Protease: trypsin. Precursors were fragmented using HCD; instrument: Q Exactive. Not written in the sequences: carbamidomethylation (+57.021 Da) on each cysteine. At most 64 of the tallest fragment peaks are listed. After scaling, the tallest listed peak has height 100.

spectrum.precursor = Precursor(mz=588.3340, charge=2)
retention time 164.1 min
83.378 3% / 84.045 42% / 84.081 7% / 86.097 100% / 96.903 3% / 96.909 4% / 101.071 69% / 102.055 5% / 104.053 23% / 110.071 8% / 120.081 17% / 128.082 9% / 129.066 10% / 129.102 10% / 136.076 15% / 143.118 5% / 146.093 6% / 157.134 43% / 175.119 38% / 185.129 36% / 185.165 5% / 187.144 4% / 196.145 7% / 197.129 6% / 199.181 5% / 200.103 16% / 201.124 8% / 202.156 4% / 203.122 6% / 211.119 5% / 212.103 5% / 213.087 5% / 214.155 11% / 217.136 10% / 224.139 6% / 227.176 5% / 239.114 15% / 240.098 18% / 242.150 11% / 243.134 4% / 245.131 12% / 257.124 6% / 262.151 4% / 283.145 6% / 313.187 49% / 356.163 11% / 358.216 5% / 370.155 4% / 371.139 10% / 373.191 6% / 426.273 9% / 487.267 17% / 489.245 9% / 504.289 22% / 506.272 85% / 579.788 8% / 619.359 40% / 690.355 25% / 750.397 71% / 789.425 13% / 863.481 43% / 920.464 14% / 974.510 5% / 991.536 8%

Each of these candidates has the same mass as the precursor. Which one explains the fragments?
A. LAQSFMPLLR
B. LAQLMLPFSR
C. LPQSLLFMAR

Answer: B, LAQLMLPFSR.

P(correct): 0.99
Annotation: 86.097 = imm(L/I), 506.272 = y4, 750.397 = y6, 101.071 = imm(Q), 313.187 = b3, 157.134 = a2, 863.481 = y7, 84.045 = imm(Q-NH3), 619.359 = y5, 175.119 = y1, 185.129 = b2, 104.053 = imm(M), 120.081 = imm(F), 487.267 = y8-H2O++, 200.103 = int. AQ, 245.131 = int. LM, 242.150 = int. QL, 214.155 = int. QL-CO, 217.136 = int. LM-CO, 489.245 = y4-NH3, 426.273 = b4, 991.536 = y8, 373.191 = int. QLM, 974.510 = y8-NH3, 358.216 = int. LML, 262.151 = y2